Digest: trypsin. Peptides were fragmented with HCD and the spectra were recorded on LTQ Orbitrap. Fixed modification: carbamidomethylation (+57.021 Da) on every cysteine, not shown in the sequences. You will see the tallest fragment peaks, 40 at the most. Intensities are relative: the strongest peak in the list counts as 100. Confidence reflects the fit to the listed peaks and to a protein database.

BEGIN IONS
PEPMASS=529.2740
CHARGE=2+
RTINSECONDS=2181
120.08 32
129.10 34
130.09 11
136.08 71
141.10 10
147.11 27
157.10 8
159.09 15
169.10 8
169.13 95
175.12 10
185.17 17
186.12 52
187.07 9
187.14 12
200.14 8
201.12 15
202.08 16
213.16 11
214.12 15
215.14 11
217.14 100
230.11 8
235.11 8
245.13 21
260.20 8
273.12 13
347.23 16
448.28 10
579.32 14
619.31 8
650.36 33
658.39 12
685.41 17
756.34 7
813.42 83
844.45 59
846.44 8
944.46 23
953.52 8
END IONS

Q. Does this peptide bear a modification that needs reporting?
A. No, none to report.

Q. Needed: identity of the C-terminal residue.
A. K (lysine).

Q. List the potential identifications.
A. IMYAMTSIK
Estimated confidence: very high

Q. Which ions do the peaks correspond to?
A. a2 217.14, y7 813.42, immonium Y 136.08, y1-H2O 129.10, y6 650.36, y1 147.11, y8 944.46, b2 245.13, y3 347.23, int. SI 201.12, y5 579.32, y1-NH3 130.09, y4 448.28, y2 260.20, int. YA 235.11

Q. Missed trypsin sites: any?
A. No missed cleavages.

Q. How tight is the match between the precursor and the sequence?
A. The m/z should be 529.2747 in theory, so the error is -1.3 ppm.